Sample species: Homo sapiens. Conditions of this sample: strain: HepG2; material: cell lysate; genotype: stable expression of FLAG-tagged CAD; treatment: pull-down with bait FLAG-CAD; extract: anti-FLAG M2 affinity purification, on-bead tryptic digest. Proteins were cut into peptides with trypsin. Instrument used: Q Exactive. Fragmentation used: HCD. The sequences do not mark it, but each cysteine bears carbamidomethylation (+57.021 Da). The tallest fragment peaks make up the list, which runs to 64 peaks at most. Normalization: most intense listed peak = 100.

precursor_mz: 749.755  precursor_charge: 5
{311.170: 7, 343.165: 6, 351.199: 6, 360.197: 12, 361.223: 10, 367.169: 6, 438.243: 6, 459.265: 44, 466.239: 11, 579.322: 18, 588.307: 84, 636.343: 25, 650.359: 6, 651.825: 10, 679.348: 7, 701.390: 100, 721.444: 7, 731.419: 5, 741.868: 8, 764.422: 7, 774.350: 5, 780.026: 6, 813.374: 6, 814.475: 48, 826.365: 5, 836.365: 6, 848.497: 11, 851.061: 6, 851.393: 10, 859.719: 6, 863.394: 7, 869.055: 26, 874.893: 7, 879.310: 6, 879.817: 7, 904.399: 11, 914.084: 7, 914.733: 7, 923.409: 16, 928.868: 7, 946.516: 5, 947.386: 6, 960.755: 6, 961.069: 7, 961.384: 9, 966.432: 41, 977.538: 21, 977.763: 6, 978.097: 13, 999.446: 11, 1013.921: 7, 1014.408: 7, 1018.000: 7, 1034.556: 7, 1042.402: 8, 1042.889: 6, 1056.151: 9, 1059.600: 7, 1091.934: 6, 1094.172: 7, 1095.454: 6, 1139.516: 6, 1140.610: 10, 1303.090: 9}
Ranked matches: {"VTQHLGIVGECNVQYALNPESEQYYIIEVNAR plus a calcium ion in place of two protons (+37.947 Da), site not determined": "40%"}
Neutral mass: 3743.739 Da
Interpreted peaks:
{311.170: 7 (b3-H2O+), 343.165: 6 (?), 351.199: 6 (y6++), 360.197: 12 (y3+), 361.223: 10 (?), 367.169: 6 (internal-TQH), 438.243: 6 (a4+), 459.265: 44 (y4+), 466.239: 11 (b4+), 579.322: 18 (b5+), 588.307: 84 (y5+), 636.343: 25 (b6+), 650.359: 6 (?), 651.825: 10 (?), 679.348: 7 (?), 701.390: 100 (y6+), 721.444: 7 (?), 731.419: 5 (b7-H2O+), 741.868: 8 (?), 764.422: 7 (?), 774.350: 5 (?), 780.026: 6 (?), 813.374: 6 (?), 814.475: 48 (y7+), 826.365: 5 (y13++), 836.365: 6 (?), 848.497: 11 (b8+), 851.061: 6 (?), 851.393: 10 (?), 859.719: 6 (?), 863.394: 7 (?), 869.055: 26 (?), 874.893: 7 (y14++), 879.310: 6 (?), 879.817: 7 (?), 904.399: 11 (?), 914.084: 7 (?), 914.733: 7 (?), 923.409: 16 (?), 928.868: 7 (?), 946.516: 5 (?), 947.386: 6 (?), 960.755: 6 (?), 961.069: 7 (?), 961.384: 9 (?), 966.432: 41 (?), 977.538: 21 (y8+), 977.763: 6 (?), 978.097: 13 (?), 999.446: 11 (?), 1013.921: 7 (?), 1014.408: 7 (?), 1018.000: 7 (?), 1034.556: 7 (b10+), 1042.402: 8 (?), 1042.889: 6 (?), 1056.151: 9 (?), 1059.600: 7 (?), 1091.934: 6 (?), 1094.172: 7 (?), 1095.454: 6 (?), 1139.516: 6 (?), 1140.610: 10 (y9+), 1303.090: 9 (b23++)}